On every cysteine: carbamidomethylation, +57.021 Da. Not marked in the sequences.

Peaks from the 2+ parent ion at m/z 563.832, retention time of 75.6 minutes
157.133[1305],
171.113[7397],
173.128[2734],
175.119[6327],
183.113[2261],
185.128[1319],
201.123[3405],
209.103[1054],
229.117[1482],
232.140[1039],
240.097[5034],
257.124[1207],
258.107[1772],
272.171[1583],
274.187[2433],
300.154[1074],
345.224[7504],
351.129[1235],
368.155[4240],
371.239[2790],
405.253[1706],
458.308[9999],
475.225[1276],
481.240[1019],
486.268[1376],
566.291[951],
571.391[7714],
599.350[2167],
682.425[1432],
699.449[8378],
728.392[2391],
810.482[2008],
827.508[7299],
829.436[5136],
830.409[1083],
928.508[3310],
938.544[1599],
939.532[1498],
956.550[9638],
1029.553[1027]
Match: AVEQQILAVR - 0.99
Molecular formula: C49H87N15O15 | Theoretical neutral mass: 1125.6506 Da | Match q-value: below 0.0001 | Species: Ruegeria pomeroyi | Measured neutral mass: 1125.649 Da | Stretches of unproven order: A1-V2
Fragment ions:
157.133[1305] internal-LA-CO,
171.113[7397] b2,
173.128[2734] unassigned,
175.119[6327] y1,
183.113[2261] unassigned,
185.128[1319] internal-LA,
201.123[3405] internal-VE-CO,
209.103[1054] unassigned,
229.117[1482] internal-VE,
232.140[1039] unassigned,
240.097[5034] internal-EQ-H2O,
257.124[1207] internal-QQ,
258.107[1772] internal-EQ,
272.171[1583] unassigned,
274.187[2433] y2,
300.154[1074] b3,
345.224[7504] y3,
351.129[1235] unassigned,
368.155[4240] unassigned,
371.239[2790] unassigned,
405.253[1706] unassigned,
458.308[9999] y4,
475.225[1276] unassigned,
481.240[1019] unassigned,
486.268[1376] unassigned,
566.291[951] unassigned,
571.391[7714] y5,
599.350[2167] unassigned,
682.425[1432] y6-NH3,
699.449[8378] y6,
728.392[2391] unassigned,
810.482[2008] y7-NH3,
827.508[7299] y7,
829.436[5136] unassigned,
830.409[1083] unassigned,
928.508[3310] unassigned,
938.544[1599] y8-H2O,
939.532[1498] y8-NH3,
956.550[9638] y8,
1029.553[1027] unassigned

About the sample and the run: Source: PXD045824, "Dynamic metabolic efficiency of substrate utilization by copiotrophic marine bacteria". The study's record names Alteromonas macleodii and Ruegeria pomeroyi DSS-3. The digesting enzyme was trypsin. The instrument was Orbitrap Fusion.